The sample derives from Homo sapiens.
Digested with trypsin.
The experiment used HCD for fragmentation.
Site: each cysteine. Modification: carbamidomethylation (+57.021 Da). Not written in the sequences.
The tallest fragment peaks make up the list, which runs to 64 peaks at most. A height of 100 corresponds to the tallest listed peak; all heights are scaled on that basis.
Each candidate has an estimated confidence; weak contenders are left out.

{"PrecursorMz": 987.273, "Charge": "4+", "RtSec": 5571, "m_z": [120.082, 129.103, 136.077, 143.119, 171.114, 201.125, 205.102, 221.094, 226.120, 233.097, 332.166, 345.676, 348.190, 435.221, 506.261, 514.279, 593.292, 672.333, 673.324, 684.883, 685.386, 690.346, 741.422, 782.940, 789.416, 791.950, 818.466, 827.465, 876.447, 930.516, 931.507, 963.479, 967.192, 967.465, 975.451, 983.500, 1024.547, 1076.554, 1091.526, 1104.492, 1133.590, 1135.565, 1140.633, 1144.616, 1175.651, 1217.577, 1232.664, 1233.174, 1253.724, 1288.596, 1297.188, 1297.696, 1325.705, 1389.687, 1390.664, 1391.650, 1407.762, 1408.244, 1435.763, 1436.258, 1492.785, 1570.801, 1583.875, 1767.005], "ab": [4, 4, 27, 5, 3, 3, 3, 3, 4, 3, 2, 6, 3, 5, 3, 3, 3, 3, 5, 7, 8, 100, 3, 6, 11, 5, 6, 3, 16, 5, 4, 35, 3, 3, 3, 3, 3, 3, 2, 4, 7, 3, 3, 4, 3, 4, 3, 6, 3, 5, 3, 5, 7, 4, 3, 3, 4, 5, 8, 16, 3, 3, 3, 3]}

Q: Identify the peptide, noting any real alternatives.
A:
1. TMVSLGVKNPLLDLTALEDKPLDEGYGISSVPSASNSK [0.99]

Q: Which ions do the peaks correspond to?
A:
y1-H2O 129.103
imm(Y) 136.077
internal LG-CO 143.119
internal LG 171.114
internal SL 201.125
a2 205.102
internal GY 221.094
b2 233.097
b3 332.166
y7²⁺ 345.676
y3 348.190
y4 435.221
y5 506.261
b10²⁺ 514.279
y6 593.292
y7-H2O 672.333
y7-NH3 673.324
b13²⁺ 684.883
b13²⁺ isotope 685.386
y7 690.346
b14²⁺ 741.422
b15-H2O²⁺ 782.940
y8 789.416
b15²⁺ 791.950
b16-H2O²⁺ 818.466
b16²⁺ 827.465
y9 876.447
b9 930.516
y10 963.479
y11 1076.554
y12 1133.590
b11 1140.633
b23²⁺ 1232.664
b23²⁺ isotope 1233.174
b12 1253.724
b24²⁺ 1297.188
b24²⁺ isotope 1297.696
b25²⁺ 1325.705
b27²⁺ 1435.763
b27²⁺ isotope 1436.258
b30-NH3²⁺ 1570.801
b17 1767.005